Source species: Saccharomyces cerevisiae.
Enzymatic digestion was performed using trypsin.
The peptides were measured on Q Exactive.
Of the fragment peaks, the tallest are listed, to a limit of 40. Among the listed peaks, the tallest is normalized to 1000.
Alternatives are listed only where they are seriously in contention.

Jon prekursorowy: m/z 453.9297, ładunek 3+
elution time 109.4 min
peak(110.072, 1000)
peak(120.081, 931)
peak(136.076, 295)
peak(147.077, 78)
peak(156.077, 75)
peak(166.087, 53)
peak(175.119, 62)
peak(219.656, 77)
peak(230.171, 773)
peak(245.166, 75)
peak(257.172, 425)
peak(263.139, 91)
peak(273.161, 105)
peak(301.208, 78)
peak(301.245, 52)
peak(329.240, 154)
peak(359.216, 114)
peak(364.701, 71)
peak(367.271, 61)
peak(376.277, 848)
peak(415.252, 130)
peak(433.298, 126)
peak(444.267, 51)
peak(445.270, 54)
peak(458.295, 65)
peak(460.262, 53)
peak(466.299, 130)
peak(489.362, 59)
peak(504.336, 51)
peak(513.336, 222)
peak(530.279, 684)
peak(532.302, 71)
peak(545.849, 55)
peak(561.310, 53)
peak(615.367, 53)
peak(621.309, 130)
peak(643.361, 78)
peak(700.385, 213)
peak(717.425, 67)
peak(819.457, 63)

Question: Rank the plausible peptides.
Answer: [+229.1629]-ANDIGFHK[+229.1629] 99%

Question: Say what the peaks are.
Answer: 110.072 is H immonium; 120.081 is F immonium; 230.171 is whole tag; 257.172 is y2 2+; 301.208 is b1; 359.216 is y4 2+; 376.277 is y1; 415.252 is b2; 513.336 is y2; 530.279 is b3; 615.367 is a4; 643.361 is b4; 700.385 is b5; 717.425 is y4

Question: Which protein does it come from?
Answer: Small ribosomal subunit protein uS14B (RPS29B, P41058), residues 47 to 54.

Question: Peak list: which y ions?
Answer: y1, y2 and y4.